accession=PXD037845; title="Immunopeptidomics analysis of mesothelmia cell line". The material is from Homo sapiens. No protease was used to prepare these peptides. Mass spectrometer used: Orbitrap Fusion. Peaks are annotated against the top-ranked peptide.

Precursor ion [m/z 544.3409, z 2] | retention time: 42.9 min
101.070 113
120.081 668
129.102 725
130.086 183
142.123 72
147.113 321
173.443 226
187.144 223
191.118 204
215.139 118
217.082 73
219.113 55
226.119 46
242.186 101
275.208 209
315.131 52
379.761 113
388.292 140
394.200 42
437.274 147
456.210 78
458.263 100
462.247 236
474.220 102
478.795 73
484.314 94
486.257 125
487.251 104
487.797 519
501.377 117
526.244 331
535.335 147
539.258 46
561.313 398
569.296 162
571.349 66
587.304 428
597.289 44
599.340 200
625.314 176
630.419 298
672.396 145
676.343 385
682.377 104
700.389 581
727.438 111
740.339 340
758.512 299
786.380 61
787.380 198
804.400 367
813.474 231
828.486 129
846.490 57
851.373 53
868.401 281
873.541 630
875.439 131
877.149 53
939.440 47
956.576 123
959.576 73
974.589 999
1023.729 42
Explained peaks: 147.113 y1, 275.208 y2, 388.292 y3, 501.377 y4, 630.419 y5, 758.512 y6, 379.761 y6++, 873.541 y7, 437.274 y7++, 974.589 y8, 487.797 y8++, 215.139 b2, 458.263 b4, 587.304 b5, 700.389 b6, 813.474 b7, 129.102 y1-H2O, 130.086 y1-NH3, 956.576 y8-H2O, 478.795 y8-H2O++, 569.296 b5-H2O, 682.377 b6-H2O, 187.144 a2, 672.396 a6, 535.335 precursor-H2O++, 217.082 internal TD, 242.186 internal LK, 474.220 internal TDKE, 484.314 internal KELL, 486.257 internal DKEL
Rank 1: ITDKELLKK
Estimated confidence: 99%
Close rivals: none close
Elemental formula: C49H90N12O15; Precursor mass error: +2.2 ppm; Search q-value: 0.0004; Residues the ladder does not order: none
Another precursor seems to contribute: FAQDVGRM(ox)F, 2+, precursor 543.76. Ions: 219.113 b2, 526.244 y4, 625.314 y5, 740.339 y6, 868.401 y7, 939.440 y8